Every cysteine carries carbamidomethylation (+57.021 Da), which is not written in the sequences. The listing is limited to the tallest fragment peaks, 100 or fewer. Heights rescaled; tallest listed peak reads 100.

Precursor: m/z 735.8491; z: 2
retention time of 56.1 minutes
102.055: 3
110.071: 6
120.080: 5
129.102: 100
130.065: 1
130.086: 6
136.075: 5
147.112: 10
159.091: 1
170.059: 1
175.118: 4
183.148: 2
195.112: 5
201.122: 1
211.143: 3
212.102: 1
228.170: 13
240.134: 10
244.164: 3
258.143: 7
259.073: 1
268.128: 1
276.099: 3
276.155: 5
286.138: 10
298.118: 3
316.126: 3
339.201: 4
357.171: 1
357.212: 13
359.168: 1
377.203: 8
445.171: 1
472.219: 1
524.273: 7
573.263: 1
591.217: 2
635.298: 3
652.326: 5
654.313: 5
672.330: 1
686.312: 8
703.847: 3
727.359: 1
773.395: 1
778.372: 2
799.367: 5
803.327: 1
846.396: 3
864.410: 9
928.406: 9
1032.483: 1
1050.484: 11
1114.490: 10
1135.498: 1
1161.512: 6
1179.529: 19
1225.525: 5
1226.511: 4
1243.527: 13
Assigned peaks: {"y1 +K": 147.112, "y2 +E": 276.155, "y3 +T": 377.203, "y4 +F": 524.273, "y5 +Q": 652.326, "y6 +M(ox)": 799.367, "y7 +E": 928.406, "y8 +W": 1114.490, "y9 +E": 1243.527, "y10++ +K": 686.312, "b2 +VK": 228.170, "b3 +E": 357.212, "b5 +WE": 672.330, "y1-H2O": 129.102, "y1-NH3": 130.086, "y2-H2O": 258.143, "y5-NH3": 635.298, "y7-CH4SO": 864.410, "y8-CH4SO": 1050.484, "y9-CH4SO": 1179.529, "y9-H2O": 1225.525, "y9-NH3": 1226.511, "b2-NH3": 211.143, "b3-H2O": 339.201, "b5-H2O": 654.313, "parent-CH4SO++": 703.847, "internal EWE": 445.171, "internal KEWE": 573.263, "immonium E": 102.055, "immonium F": 120.080, "immonium W": 159.091}
Peptide: VKEWEM(ox)QFTEK
P(correct): 0.99
Molecular formula: C66H99N15O21S; Calculated mass: 1469.6861 Da; Matched intensity: 78%; Backbone bonds with an ion: 10 of 10; Neutral mass: 1469.684 Da; Residues whose order the peaks leave open: none

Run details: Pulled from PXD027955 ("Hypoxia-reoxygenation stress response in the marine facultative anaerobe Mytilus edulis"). Source species: Mytilus edulis. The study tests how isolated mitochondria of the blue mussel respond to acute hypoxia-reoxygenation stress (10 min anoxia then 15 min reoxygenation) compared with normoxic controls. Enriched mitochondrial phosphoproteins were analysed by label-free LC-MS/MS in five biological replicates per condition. The protein sample was treated with trypsin for digestion. The spectra were recorded on Q Exactive.